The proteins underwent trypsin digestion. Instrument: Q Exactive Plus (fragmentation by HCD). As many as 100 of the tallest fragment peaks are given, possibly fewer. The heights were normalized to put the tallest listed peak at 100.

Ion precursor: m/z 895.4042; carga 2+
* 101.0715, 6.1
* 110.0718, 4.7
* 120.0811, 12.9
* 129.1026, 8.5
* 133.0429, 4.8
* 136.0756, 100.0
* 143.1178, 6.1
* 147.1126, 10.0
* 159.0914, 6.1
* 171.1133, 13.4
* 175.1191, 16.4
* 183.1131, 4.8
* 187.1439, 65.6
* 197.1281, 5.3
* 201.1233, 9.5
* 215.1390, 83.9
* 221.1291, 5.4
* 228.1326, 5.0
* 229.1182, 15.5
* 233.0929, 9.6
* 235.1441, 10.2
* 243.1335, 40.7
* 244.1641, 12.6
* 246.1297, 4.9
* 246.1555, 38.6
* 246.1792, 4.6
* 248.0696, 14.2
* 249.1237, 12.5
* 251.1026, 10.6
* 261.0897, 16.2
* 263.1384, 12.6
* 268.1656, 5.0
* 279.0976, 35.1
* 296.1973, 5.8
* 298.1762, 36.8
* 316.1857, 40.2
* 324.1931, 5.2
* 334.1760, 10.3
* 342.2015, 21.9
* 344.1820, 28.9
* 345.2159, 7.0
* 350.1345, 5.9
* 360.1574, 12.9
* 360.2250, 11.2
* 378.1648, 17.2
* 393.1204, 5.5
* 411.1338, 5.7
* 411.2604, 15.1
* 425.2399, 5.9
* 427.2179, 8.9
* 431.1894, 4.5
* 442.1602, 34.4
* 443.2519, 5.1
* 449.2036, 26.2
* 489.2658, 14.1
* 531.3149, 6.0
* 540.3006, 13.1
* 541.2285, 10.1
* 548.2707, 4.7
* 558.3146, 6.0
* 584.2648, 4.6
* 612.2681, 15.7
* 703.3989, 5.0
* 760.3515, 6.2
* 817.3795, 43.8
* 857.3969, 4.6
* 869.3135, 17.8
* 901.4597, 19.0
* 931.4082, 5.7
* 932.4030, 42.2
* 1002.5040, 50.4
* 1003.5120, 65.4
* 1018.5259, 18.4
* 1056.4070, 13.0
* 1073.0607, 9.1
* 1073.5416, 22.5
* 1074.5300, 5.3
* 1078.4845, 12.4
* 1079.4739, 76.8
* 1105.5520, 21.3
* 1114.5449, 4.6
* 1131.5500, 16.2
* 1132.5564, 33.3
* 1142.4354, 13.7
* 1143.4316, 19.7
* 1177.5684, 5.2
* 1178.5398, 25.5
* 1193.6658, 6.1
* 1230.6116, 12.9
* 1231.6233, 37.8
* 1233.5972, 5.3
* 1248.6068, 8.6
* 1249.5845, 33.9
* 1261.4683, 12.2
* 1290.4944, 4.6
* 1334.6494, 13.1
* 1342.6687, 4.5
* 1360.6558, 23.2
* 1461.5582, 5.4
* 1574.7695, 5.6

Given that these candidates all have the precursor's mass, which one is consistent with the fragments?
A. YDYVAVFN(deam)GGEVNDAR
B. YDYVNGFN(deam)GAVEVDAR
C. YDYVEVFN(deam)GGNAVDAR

Option A, YDYVAVFN(deam)GGEVNDAR. Count the b and y ions that match: 12 for A, 6 for B and 6 for C.

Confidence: 0.99
Peak assignments: 175.12 -> y1, 246.16 -> y2, 760.35 -> y7, 817.38 -> y8, 932.40 -> y9, 1079.47 -> y10, 1178.54 -> y11, 1249.58 -> y12, 279.10 -> b2, 442.16 -> b3, 541.23 -> b4, 612.27 -> b5, 261.09 -> b2-H2O, 251.10 -> a2, 334.18 -> internal-YVA, 378.16 -> internal-DYV, 449.20 -> internal-DYVA, 120.08 -> immonium F, 136.08 -> immonium Y